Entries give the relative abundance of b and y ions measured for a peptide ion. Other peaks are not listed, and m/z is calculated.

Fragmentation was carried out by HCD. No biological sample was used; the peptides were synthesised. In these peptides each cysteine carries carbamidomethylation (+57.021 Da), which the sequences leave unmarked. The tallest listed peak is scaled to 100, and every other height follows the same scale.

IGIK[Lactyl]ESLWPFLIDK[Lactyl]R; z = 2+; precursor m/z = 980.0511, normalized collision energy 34
171.113|3 b2;
175.119|9 y1;
284.197|3 b3;
375.235|59 y2;
480.779|1 y7++;
484.313|6 b4;
490.262|11 y3;
500.279|8 b8++;
603.346|7 y4;
613.356|4 b5;
700.388|5 b6;
716.430|4 y5;
813.472|1 b7;
863.499|4 y6;
960.551|100 y7;
999.551|2 b8;
1096.604|1 b9;
1146.631|44 y8;
1259.715|12 y9;
1346.747|28 y10;
1475.789|21 y11;
1675.905|5 y12

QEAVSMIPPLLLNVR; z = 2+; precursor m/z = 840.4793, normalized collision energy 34
175.119|20 y1;
258.108|13 b2;
329.146|18 b3;
388.230|1 y3;
428.214|3 b4;
461.298|3 y8++;
501.314|2 y4;
614.398|2 y5;
646.286|3 b6;
824.535|5 y7;
921.588|100 y8;
1034.672|14 y9;
1165.713|9 y10;
1252.745|28 y11;
1351.813|6 y12;
1422.850|4 y13

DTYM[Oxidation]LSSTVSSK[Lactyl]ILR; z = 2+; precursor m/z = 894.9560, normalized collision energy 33
175.119|100 y1;
217.082|8 b2;
288.203|33 y2;
380.145|11 b3;
527.181|13 b4;
640.265|10 b5;
775.467|18 y6;
874.536|15 y7;
975.583|9 y8;
1062.615|32 y9;
1149.647|49 y10;
1262.731|26 y11

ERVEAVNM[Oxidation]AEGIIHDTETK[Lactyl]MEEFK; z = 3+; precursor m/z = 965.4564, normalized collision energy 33
147.113|60 y1;
294.181|86 y2;
423.224|18 y3;
473.227|40 b8++;
508.745|13 b9++;
514.262|23 b4;
552.266|35 y4;
585.299|12 b5;
683.307|23 y5;
684.367|41 b6;
733.827|74 y11++;
790.369|16 y12++;
798.410|44 b7;
840.904|25 b15++;
875.422|13 y14++;
883.423|18 y6;
891.428|13 b16++;
945.446|24 b8;
984.471|38 y7;
1006.473|25 b18++;
1106.531|24 b19++;
1113.513|19 y8;
1145.526|17 b10;
1202.547|58 b11;
1214.561|46 y9;
1236.573|17 b21++;
1301.094|19 b22++;
1315.631|58 b12;
1329.588|100 y10;
1428.715|42 b13;
1466.647|86 y11;
1579.731|24 y12;
1878.879|14 y15

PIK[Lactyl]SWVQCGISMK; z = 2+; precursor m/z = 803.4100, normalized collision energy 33
147.113|39 y1;
211.144|43 b2;
278.153|18 y2;
365.185|63 y3;
411.260|100 b3;
478.269|10 y4;
498.292|31 b4;
535.291|35 y5;
684.372|14 b5;
695.321|14 y6;
783.440|14 b6;
911.499|10 b7

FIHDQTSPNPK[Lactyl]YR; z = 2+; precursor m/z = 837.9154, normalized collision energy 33
175.119|24 y1;
338.182|10 y2;
398.219|43 b3;
513.246|24 b4;
635.351|24 y4;
641.304|14 b5;
707.839|100 y11++;
829.384|10 b7;
846.447|61 y6;
933.479|57 y7;
1034.526|68 y8;
1162.585|69 y9;
1277.612|85 y10;
1414.671|17 y11

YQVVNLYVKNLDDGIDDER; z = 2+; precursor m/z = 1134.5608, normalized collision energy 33
175.119|100 y1;
292.129|25 b2;
304.162|56 y2;
391.198|9 b3;
419.188|23 y3;
490.266|3 b4;
534.215|8 y4;
704.321|65 y6;
819.348|31 y7;
934.375|12 y8;
1047.459|8 y9;
1161.502|29 y10;
1289.597|24 y11;
1388.665|19 y12;
1551.729|19 y13;
1664.813|5 y14;
1778.856|4 y15

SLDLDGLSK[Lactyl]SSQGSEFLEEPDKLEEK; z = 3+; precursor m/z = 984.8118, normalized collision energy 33
147.113|29 y1;
201.123|71 b2;
276.155|31 y2;
316.150|100 b3;
518.282|19 y4;
858.457|77 y7;
976.460|16 y17++;
1116.542|26 y9;
1649.791|19 y14

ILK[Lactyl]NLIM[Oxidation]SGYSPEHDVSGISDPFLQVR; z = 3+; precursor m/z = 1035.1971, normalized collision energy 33
175.119|39 y1;
227.175|21 b2;
402.246|8 y3;
427.292|22 b3;
654.419|10 b5;
759.451|100 y6;
898.452|10 y16++;
961.510|23 y8;
1131.616|13 y10;
1218.648|23 y11;
1221.655|12 b10

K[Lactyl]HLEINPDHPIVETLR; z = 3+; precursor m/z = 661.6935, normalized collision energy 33
175.119|10 y1;
288.203|2 y2;
338.182|53 b2;
389.251|6 y3;
414.253|15 y7++;
451.266|14 b3;
482.782|12 y8++;
518.293|6 y4;
540.296|2 y9++;
578.791|10 b9++;
580.309|16 b4;
588.822|11 y10++;
617.362|21 y5;
627.317|1 b10++;
645.844|8 y11++;
693.393|12 b5;
702.386|5 y12++;
730.446|11 y6;
766.907|6 y13++;
807.436|19 b6;
823.449|17 y14++;
827.499|100 y7;
891.979|3 y15++;
964.557|15 y8;
1019.516|21 b8;
1079.584|3 y9;
1156.575|4 b9;
1176.637|14 y10;
1290.680|2 y11;
1403.764|2 y12

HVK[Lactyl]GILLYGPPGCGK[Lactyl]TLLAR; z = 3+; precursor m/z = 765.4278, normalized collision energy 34
175.119|100 y1;
607.356|13 b5;
649.848|44 y12++;
720.440|33 b6;
830.509|14 y7;
833.524|20 b7;
1053.609|16 b9;
1298.688|16 y12

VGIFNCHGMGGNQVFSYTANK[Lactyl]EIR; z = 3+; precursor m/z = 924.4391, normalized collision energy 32
157.097|26 b2;
175.119|64 y1;
270.181|25 b3;
288.203|28 y2;
366.206|9 y5++;
417.246|14 y3;
417.250|14 b4;
452.248|1 y7++;
531.293|18 b5;
565.747|3 b11++;
686.798|2 b13++;
700.364|8 y11++;
731.405|33 y5;
764.394|1 y12++;
802.442|41 y6;
878.437|1 y15++;
885.404|4 b8;
903.489|83 y7;
934.914|4 b17++;
943.957|6 y16++;
972.468|2 y17++;
1066.553|43 y8;
1073.466|14 b10;
1130.487|15 b11;
1153.585|77 y9;
1178.034|11 y20++;
1178.036|11 b21++;
1299.099|5 b23++;
1300.653|100 y10;
1308.110|2 y22++;
1399.722|3 y11;
1705.757|1 b16;
1755.866|2 y15